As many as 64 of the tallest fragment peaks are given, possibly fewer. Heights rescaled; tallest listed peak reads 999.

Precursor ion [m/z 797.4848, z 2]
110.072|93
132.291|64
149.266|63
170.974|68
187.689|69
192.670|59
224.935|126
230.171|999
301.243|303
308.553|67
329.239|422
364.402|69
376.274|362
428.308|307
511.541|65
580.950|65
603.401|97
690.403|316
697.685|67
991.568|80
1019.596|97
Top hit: [TMT6plex]-VVFDTSLQVK[TMT6plex]
Probability: 99%
Mods: a TMT 6/10/11-plex tag on the N-terminus and a TMT 6/10/11-plex tag on K10
Elemental formula: C68[13C]8H126N14[15N]2O20
Calculated mass: 1592.9543 Da
Error: +0.4 ppm
Matched intensity: 77%
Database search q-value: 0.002
Protein match: 5'-AMP-activated protein kinase subunit gamma-1 (PRKAG1, P54619)
Position in protein: 49-58
Organism: Homo sapiens
Observed mass: 1592.955 Da
Peptide ends: one end was not made by the enzyme
Order not shown by the fragments: T5-L7, Q8-V9
Peak assignments: 230.17 intact tag, 301.24 a1, 329.24 b1, 376.27 y1, 428.31 b2, 603.40 y3, 690.40 b4, 991.57 b7, 1019.60 y7

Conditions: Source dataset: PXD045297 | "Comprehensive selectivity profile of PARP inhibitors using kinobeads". Species sampled: Homo sapiens. Sample conditions: material: lysate mix of HEK293, K-562, HepG2 cells and placenta; method: kinobeads pull-down, TMT labelled. Digestion: trypsin.